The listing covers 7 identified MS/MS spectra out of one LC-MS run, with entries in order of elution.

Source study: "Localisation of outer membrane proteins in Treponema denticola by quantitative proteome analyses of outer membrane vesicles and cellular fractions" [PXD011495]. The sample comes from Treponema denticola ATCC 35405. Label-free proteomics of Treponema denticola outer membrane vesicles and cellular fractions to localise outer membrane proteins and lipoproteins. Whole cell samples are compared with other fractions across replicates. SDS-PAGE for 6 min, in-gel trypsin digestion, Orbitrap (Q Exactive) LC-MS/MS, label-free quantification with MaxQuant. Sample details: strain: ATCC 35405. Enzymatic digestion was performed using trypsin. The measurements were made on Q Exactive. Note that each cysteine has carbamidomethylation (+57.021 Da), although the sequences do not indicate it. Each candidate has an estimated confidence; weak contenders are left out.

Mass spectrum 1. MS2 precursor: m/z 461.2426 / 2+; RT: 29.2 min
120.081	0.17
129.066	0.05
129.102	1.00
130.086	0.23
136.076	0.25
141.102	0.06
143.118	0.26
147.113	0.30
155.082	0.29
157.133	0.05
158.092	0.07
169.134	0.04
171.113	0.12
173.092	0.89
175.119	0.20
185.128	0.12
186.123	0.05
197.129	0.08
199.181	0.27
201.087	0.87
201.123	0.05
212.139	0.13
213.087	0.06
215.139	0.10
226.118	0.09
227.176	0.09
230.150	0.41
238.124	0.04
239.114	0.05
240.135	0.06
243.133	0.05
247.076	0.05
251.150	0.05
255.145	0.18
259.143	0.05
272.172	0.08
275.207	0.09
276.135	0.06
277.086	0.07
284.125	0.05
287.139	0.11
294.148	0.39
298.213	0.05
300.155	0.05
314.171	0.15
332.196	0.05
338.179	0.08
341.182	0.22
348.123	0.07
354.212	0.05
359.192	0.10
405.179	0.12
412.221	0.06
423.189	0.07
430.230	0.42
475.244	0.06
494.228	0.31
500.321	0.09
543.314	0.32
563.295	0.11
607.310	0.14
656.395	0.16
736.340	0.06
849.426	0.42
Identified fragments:
  129.102 y1-H2O+
  130.086 y1-NH3+
  147.113 y1+
  173.092 a2+
  201.087 b2+
  230.150 y2-CH4SO+
  276.135 y2-H2O+
  294.148 y2+
  298.213 IIA internal
  314.171 b3+
  348.123 AEM[Oxidation] internal
  359.192 y3-CH4SO+
  405.179 y3-H2O+
  423.189 y3+
  430.230 y4-CH4SO+
  494.228 y4+
  543.314 y5-CH4SO+
  607.310 y5+
  656.395 y6-CH4SO+
Assignment: AEIIAEM[Oxidation]K as its M+1 isotope
Reliability: 99%
Other candidates: none found
Organism: Treponema denticola

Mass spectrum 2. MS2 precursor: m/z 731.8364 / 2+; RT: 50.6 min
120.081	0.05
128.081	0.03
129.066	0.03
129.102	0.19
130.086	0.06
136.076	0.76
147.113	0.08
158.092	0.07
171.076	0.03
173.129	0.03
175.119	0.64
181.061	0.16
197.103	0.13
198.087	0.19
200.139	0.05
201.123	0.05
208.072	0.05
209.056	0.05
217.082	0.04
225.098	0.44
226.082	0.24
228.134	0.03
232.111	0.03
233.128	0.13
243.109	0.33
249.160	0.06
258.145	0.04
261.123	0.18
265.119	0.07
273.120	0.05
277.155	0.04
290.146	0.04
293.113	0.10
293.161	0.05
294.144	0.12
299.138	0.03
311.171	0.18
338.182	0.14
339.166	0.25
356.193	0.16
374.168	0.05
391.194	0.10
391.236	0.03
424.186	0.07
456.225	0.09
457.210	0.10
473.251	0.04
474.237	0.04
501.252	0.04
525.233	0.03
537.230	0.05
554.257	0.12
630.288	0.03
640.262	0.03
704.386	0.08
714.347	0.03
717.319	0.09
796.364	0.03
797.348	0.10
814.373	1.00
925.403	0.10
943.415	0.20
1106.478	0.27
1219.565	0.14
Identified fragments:
  136.076 Imm-Y
  158.092 y1-NH3+
  175.119 y1+
  200.139 NL-CO internal
  217.082 TD internal
  225.098 b2-H2O+
  226.082 b2-NH3+
  228.134 NL internal
  233.128 PY-CO internal
  243.109 b2+
  249.160 LY-CO internal
  261.123 PY internal
  265.119 YT internal
  273.120 y2-NH3+
  277.155 LY internal
  290.146 y2+
  293.113 YE internal
  338.182 b3-H2O+
  339.166 b3-NH3+
  356.193 b3+
  374.168 y3-NH3+
  391.194 y3+
  424.186 PYY internal
  525.233 PYYT internal
  537.230 y4-NH3+
  554.257 y4+
  630.288 b5-H2O+
  640.262 PYYTD internal
  717.319 y5+
  796.364 y6-H2O+
  797.348 y6-NH3+
  814.373 y6+
  925.403 y7-H2O+
  943.415 y7+
  1106.478 y8+
  1219.565 y9+
Assignment: QNLYEPYYTDR as its M+1 isotope
Reliability: 99%
Other candidates: none found
Organism: Treponema denticola

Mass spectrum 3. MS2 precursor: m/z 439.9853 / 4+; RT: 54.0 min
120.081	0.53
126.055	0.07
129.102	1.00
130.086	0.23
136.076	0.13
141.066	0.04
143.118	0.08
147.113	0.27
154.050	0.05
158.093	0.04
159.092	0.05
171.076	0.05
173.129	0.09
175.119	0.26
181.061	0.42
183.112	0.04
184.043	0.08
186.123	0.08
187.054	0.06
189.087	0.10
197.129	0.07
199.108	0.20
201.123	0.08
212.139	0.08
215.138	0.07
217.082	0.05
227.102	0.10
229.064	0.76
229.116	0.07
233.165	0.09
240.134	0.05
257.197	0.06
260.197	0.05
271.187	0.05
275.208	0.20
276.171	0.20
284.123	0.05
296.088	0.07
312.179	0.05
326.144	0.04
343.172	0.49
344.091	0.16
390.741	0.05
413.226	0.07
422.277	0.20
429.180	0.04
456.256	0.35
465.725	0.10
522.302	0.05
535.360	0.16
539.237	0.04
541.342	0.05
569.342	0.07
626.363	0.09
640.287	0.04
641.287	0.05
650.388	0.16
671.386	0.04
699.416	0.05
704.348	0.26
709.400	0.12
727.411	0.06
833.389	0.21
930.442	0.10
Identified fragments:
  120.081 Imm-F
  158.093 y1-NH3+
  175.119 y1+
  276.171 b5-H2O++
  284.123 PEG internal
  312.179 y2+
  326.144 b3-NH3+
  343.172 b3+
  413.226 y3+
  456.256 b4+
  465.725 y8++
  541.342 a5+
  569.342 b5+
  626.363 b6+
  699.416 a7+
  704.348 y6+
  709.400 b7-H2O+
  727.411 b7+
  833.389 y7+
  930.442 y8+
Assignment: RADLLGTVPEGSFTHR as its M+1 isotope
Reliability: 99%
Other candidates: none found
Organism: Treponema denticola

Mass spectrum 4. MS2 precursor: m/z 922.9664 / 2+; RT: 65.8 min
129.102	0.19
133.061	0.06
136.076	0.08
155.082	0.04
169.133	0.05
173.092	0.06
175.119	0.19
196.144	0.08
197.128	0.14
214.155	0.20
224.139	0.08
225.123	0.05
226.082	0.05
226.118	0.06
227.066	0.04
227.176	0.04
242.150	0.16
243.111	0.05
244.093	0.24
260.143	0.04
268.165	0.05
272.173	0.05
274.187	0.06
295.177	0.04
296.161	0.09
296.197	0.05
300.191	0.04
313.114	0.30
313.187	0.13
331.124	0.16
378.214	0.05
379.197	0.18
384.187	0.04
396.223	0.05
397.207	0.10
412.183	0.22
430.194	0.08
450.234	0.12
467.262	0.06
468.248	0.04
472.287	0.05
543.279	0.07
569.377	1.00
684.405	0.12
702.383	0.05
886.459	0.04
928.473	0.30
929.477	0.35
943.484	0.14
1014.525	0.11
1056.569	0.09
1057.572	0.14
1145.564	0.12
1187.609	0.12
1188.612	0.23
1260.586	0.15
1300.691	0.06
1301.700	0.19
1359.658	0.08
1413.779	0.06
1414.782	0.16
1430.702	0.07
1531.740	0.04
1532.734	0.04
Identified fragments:
  155.082 AT-H2O internal
  169.133 PV-CO internal
  173.092 AT internal
  175.119 y1+
  197.128 PV internal
  214.155 a2+
  224.139 b2-H2O+
  225.123 b2-NH3+
  242.150 b2+
  274.187 y2+
  295.177 b3-H2O+
  296.161 b3-NH3+
  296.197 PVV internal
  313.187 b3+
  331.124 AGSD internal
  396.223 b4-H2O+
  397.207 b4-NH3+
  467.262 b5-H2O+
  468.248 b5-NH3+
  569.377 y5+
  684.405 y6+
  886.459 y8+
  943.484 y9+
  1014.525 y10+
  1145.564 y11+
  1260.586 y12+
  1359.658 y13+
  1430.702 y14+
  1531.740 y15+
  1532.734 y15+ iso1
Assignment: QLATAVDMAGSDDPVVVR as its M+1 isotope
Reliability: 99%
Other candidates: none found
Organism: Treponema denticola

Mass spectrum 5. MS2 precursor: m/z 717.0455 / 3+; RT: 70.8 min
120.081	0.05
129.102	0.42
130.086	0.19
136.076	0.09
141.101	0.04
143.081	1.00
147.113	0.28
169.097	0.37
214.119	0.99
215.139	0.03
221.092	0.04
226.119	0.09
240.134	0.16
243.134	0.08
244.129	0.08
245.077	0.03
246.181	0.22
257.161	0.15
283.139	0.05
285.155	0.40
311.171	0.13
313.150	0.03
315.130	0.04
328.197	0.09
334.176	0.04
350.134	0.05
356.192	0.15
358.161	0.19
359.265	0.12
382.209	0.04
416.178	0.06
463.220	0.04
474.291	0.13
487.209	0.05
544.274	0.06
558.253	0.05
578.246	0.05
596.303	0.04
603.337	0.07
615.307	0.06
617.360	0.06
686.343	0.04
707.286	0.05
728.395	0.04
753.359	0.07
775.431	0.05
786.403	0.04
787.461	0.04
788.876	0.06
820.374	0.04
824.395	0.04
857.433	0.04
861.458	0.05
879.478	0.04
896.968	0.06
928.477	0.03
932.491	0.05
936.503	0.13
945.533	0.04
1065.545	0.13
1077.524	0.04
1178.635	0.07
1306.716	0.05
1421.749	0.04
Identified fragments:
  129.102 y1-H2O+
  130.086 y1-NH3+
  136.076 Imm-Y
  143.081 b2+
  147.113 y1+
  214.119 b3+
  215.139 IE-CO internal
  221.092 GY internal
  243.134 IE internal
  244.129 DK internal
  245.077 ED internal
  246.181 y2+
  257.161 a4+
  285.155 b4+
  315.130 AAGD internal
  328.197 a5+
  334.176 GYL internal
  350.134 EGY internal
  356.192 b5+
  358.161 LED internal
  359.265 y3+
  416.178 GDKD internal
  463.220 IEGY internal
  474.291 y4+
  603.337 y5+
  775.431 y13++
  824.395 b10-H2O+
  861.458 y15++
  879.478 y7+
  896.968 y16++
  932.491 y17++
  936.503 y8+
  1065.545 y9+
  1178.635 y10+
  1306.716 y11+
  1421.749 y12+
Assignment: AAAAAAGDKDKIEGYLEDIVK as its M+1 isotope
Reliability: 99%
Other candidates: none found
Organism: Treponema denticola

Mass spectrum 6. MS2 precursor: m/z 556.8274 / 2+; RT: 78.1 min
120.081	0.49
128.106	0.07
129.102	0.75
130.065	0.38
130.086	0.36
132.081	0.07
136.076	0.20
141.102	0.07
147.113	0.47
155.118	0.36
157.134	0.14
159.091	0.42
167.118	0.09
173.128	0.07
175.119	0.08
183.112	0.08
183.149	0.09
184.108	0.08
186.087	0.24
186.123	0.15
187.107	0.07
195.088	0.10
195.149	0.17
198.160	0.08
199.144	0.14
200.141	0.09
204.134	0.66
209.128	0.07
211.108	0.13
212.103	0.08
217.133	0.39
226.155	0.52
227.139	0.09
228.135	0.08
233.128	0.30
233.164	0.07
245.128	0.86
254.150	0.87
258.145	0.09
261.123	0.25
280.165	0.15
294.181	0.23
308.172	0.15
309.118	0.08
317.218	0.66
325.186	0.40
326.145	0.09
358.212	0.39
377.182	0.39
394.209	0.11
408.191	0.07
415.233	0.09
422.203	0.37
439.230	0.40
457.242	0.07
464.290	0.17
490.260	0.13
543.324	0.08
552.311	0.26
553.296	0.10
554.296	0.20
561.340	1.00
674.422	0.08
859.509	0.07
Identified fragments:
  120.081 Imm-F
  129.102 y1-H2O+
  130.086 y1-NH3+
  147.113 y1+
  186.087 NA internal
  186.123 y2-H2O+
  187.107 y2-NH3+
  200.141 NI-CO internal
  204.134 y2+
  217.133 PF-CO internal
  226.155 a2+
  228.135 NI internal
  245.128 PF internal
  254.150 b2+
  317.218 y3+
  325.186 b3+
  358.212 IPF internal
  415.233 PFLG internal
  422.203 b4-NH3+
  439.230 b4+
  464.290 y4+
  552.311 b5+
  561.340 y5+
  674.422 y6+
  859.509 y8+
Assignment: [Delta:H(2)C(2)]-INANIPFLGK
Reliability: 90%
Other candidates: none found
Organism: Treponema denticola

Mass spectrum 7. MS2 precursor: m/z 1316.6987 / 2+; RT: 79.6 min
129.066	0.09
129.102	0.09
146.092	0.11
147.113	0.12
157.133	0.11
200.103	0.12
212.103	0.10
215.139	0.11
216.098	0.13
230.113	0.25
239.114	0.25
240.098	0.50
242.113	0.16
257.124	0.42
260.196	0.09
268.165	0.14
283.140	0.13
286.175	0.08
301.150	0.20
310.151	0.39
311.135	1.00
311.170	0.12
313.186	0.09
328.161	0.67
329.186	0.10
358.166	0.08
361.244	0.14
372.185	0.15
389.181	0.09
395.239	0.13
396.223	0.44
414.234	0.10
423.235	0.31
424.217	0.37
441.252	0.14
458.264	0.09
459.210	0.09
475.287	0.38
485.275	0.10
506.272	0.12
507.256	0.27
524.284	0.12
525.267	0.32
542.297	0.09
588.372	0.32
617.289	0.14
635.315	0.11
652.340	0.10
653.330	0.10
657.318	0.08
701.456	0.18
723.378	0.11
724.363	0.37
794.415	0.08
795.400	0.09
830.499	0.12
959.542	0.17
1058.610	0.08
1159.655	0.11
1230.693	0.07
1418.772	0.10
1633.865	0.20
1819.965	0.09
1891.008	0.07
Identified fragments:
  129.102 y1-H2O+
  147.113 y1+
  200.103 QA internal
  212.103 TQ-H2O internal
  215.139 IT internal
  216.098 SQ internal
  230.113 TQ internal
  239.114 b2-H2O+
  240.098 b2-NH3+
  257.124 b2+
  260.196 y2+
  268.165 AIT-H2O internal
  283.140 TQA-H2O internal
  286.175 AIT internal
  301.150 TQA internal
  310.151 b3-H2O+
  311.135 b3-NH3+
  313.186 QAI internal
  328.161 b3+
  361.244 y3+
  372.185 TQAA internal
  414.234 QAIT internal
  423.235 b4-H2O+
  424.217 b4-NH3+
  458.264 y4-NH3+
  459.210 TVEE internal
  475.287 y4+
  524.284 b5-H2O+
  525.267 b5-NH3+
  542.297 b5+
  588.372 y5+
  652.340 b6-H2O+
  653.330 b6-NH3+
  701.456 y6+
  723.378 b7-H2O+
  724.363 b7-NH3+
  794.415 b8-H2O+
  795.400 b8-NH3+
  830.499 y7+
  959.542 y8+
  1058.610 y9+
  1159.655 y10+
  1230.693 y11+
  1418.772 y13+
  1633.865 y15+
  1819.965 y17+
  1891.008 y18+
Assignment: QQAITQAASVSQTSATVEEIINTIK as its M+1 isotope
Reliability: 99%
Other candidates: none found
Organism: Treponema denticola